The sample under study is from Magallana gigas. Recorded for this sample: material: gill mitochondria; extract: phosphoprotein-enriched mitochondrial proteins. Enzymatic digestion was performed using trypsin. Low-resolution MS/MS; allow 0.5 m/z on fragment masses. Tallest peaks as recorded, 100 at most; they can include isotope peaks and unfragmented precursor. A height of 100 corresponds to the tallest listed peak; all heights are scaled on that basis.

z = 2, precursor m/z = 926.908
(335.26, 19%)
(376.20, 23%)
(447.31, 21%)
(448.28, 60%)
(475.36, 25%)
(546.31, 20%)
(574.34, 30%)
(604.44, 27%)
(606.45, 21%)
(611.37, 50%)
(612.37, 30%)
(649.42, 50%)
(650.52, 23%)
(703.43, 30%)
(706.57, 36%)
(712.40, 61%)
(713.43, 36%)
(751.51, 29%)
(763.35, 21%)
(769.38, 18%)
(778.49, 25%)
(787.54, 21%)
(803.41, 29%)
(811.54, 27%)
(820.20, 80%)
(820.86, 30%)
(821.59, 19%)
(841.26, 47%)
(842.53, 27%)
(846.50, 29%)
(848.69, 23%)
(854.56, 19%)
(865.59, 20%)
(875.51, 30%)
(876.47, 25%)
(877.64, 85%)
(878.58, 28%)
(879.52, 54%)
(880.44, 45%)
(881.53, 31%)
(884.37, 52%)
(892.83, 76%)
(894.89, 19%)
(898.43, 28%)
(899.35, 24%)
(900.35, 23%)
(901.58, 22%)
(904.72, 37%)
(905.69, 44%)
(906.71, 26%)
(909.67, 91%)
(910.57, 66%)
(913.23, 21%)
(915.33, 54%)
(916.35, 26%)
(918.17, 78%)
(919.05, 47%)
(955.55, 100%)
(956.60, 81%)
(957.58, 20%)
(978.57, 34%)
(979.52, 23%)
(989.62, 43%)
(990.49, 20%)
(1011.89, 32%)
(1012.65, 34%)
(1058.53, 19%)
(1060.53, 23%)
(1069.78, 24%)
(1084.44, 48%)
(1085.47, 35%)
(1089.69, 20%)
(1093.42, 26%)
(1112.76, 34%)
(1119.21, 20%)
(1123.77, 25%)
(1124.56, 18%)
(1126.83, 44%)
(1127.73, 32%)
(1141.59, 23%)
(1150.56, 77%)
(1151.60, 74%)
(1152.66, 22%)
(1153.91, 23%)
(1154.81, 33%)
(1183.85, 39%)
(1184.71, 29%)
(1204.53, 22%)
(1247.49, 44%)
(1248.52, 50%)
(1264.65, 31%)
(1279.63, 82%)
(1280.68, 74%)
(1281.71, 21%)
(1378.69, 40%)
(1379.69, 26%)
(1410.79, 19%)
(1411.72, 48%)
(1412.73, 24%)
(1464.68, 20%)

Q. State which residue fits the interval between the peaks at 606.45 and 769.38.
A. Peak-to-peak difference 162.93; matches tyrosine (Y), residue mass 163.06.

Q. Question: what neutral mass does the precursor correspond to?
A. Neutral mass = 2 × (m/z − 1.00728) = 1851.801 Da.

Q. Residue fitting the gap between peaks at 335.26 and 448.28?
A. Between the peaks lies a gap of 113.02, matching leucine or isoleucine (L/I), for which the residue mass is 113.08.

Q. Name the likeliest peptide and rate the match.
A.
- TLFDEYENETYLC[Carbamidomethyl]R, 99%

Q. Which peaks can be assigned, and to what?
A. {"335.26": "y2", "448.28": "y3", "611.37": "y4", "712.40": "y5", "841.26": "y6", "955.55": "y7", "1084.44": "y8", "1247.49": "y9", "820.20": "y12^2", "606.45": "b5", "769.38": "b6", "898.43": "b7", "1012.65": "b8", "1141.59": "b9", "751.51": "b6-H2O", "918.17": "precursor-H2O^2", "713.43": "y5 13C", "1085.47": "y8 13C"}

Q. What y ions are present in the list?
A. y2, y3, y4, y5, y6, y7, y8, y9 and y12.

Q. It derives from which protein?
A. Mps one binder kinase activator-like 3 (A0A8W8MBG0), residues 286 to 299 (other genes whose proteins hold it: 2).